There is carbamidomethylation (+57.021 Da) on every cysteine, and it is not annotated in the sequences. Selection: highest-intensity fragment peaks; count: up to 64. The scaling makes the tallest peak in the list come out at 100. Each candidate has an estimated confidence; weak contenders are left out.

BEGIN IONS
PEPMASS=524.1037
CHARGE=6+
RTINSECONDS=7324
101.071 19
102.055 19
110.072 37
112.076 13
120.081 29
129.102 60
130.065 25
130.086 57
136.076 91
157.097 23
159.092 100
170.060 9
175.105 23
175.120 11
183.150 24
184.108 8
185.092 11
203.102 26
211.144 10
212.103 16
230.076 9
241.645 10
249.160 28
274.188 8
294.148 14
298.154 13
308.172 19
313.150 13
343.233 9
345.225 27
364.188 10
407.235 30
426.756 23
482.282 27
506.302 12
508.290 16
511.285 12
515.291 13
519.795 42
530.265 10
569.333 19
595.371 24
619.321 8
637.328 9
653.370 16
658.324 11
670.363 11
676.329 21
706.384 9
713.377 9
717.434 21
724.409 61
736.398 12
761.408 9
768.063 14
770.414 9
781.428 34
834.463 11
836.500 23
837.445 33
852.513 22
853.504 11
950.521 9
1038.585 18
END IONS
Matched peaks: y1 +R 175.120 | y2 +V 274.188 | y3 +A 345.225 | y4 +H 482.282 | y4 2+ 241.645 | y5 +L 595.371 | y6 +E 724.409 | y7 +K 852.513 | y7 2+ 426.756 | y8 +W 1038.585 | y8 2+ 519.795 | y9 2+ +V 569.333 | y16 3+ 670.363 | y17 3+ +E 713.377 | b2 +TT 203.102 | y8-NH3 2+ 511.285 | y10-H2O 2+ 653.370 | y12-NH3 2+ 761.408 | b2-H2O 185.092 | a2 175.105 | int. DN 230.076 | int. GLH 308.172 | int. KELH 508.290 | Imm-Q 101.071 | Imm-E 102.055 | Imm-H 110.072 | Imm-Y 136.076 | Imm-W 159.092
Call: TTGLHVTEYEDNLKQSWVWKELHAVR [90%]
Elemental formula: C142H215N39O42
Calculated mass: 3138.5887 Da
Protein: Electron transfer flavoprotein-ubiquinone oxidoreductase, mitochondrial (Etfdh, Q921G7)
Location: 426-451
Species: Mus musculus
Residues the ladder does not order: G3-Y9, D11-W17

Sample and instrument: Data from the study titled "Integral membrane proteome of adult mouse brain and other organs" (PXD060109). The sample analysed here came from Mus musculus. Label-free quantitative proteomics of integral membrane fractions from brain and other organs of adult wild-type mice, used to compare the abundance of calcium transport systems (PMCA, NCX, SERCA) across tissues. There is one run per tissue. The sample: genotype: wild type; material: heart; extract: integral membrane fraction (carbonate-extracted); time: adult. The proteins were cleaved with trypsin.